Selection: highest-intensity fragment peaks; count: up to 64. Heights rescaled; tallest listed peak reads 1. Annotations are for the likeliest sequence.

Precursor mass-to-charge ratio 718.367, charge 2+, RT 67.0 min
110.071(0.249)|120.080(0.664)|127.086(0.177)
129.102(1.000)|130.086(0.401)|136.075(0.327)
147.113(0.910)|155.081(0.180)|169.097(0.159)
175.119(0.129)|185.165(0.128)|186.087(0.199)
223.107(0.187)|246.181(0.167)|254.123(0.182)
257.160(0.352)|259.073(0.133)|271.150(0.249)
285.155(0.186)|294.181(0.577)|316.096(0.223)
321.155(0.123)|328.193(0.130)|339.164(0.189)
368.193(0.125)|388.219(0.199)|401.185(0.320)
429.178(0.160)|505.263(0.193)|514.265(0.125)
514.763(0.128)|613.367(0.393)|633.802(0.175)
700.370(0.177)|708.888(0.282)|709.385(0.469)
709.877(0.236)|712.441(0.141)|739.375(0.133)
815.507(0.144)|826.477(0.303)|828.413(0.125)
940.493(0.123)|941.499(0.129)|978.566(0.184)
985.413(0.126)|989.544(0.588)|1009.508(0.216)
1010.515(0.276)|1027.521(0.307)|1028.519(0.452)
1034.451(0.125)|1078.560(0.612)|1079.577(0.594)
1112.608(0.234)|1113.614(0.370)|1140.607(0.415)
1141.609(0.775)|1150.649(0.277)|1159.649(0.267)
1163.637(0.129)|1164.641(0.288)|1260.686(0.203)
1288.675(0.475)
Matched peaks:
147.113 → y1 +K
246.181 → y2 +V
613.367 → y7
712.441 → y8 +V
826.477 → y9 +N
989.544 → y10 +Y
1159.649 → y12 +GI
1034.451 → b10
129.102 → y1-H2O
130.086 → y1-NH3
259.073 → b2-H2O
316.096 → b3-H2O
429.178 → b4-H2O
136.075 → immonium Y
Leading candidate: EM[Oxidation]GIYNVGGPGVVK
How sure: 0.99
Modifications: oxidation on M2
Share of listed intensity explained: 28%

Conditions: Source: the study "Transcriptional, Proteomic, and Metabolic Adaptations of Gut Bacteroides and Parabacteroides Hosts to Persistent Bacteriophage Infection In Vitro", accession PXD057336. The protease used was trypsin. Data were collected with HCD fragmentation on Orbitrap Exploris 480.